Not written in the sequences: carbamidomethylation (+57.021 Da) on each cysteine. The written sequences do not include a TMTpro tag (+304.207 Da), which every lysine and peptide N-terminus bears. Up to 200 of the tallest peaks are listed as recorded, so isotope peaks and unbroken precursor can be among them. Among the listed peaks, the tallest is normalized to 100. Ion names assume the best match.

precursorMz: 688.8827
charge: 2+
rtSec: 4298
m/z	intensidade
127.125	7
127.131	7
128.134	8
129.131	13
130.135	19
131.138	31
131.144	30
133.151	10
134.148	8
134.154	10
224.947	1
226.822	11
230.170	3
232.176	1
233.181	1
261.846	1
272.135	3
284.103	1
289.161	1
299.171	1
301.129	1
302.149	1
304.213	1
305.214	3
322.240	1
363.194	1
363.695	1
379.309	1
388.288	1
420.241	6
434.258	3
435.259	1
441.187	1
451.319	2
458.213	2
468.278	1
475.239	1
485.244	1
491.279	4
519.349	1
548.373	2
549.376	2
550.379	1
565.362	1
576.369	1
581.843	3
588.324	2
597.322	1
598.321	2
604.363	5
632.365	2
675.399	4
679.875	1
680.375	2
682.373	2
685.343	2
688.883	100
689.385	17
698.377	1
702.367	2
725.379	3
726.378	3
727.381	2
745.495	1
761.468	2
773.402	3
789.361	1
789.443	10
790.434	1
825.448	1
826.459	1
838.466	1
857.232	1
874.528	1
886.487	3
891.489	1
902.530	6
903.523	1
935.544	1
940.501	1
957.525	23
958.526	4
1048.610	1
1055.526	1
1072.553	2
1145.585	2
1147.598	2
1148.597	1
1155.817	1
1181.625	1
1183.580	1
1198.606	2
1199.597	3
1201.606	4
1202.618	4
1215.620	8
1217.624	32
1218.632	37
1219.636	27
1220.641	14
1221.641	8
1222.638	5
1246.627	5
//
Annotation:
mz,ion
127.125,reporter
127.131,reporter
128.134,reporter
129.131,reporter
130.135,reporter
131.138,reporter
131.144,reporter
133.151,reporter
134.148,reporter
134.154,reporter
272.135,y(2)-NH3
289.161,y(2)
299.171,IAN internal
305.214,cleaved tag
420.241,b(1)
458.213,y(3)-NH3
475.239,y(3)
491.279,b(2)
576.369,a(3)
588.324,y(4)
604.363,b(3)
675.399,b(4)
679.875,precursor-H2O²⁺
680.375,precursor-NH3²⁺
685.343,y(5)-NH3
688.883,precursor²⁺
689.385,precursor²⁺ M+1
702.367,y(5)
773.402,y(6)
789.443,b(5)
874.528,a(6)
886.487,y(7)
902.530,b(6)
940.501,y(8)-NH3
957.525,y(8)
958.526,y(8) M+1
Suggested sequence: DAIANLWNR (99%)
Modifications: only the fixed ones
Molecular formula: C55[13C]7H98N16[15N]2O17
Error: -1.8 ppm
Explained intensity: 60%
Cleavages seen: 7 of 8
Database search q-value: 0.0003
Protein: Poxvirus G6 (Bd3605, Q6MHE4)
Protein positions: 265-273
Organism: Bdellovibrio bacteriovorus
Measured neutral mass: 1375.751 Da

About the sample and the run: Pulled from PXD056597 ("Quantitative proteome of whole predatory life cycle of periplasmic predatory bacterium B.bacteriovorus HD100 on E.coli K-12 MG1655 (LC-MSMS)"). The origin of the sample is Bdellovibrio bacteriovorus HD100. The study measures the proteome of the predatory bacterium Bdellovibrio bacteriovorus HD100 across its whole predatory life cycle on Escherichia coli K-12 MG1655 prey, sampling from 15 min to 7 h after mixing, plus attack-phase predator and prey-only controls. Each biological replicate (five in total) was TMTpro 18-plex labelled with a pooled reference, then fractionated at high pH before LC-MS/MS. Recorded for this sample: strain: HD100 and K-12 MG1655; material: cell pellet; genotype: wild type; medium: Ca/HEPES buffer. Peptides were generated by digestion with trypsin. The instrument was Orbitrap Fusion Lumos.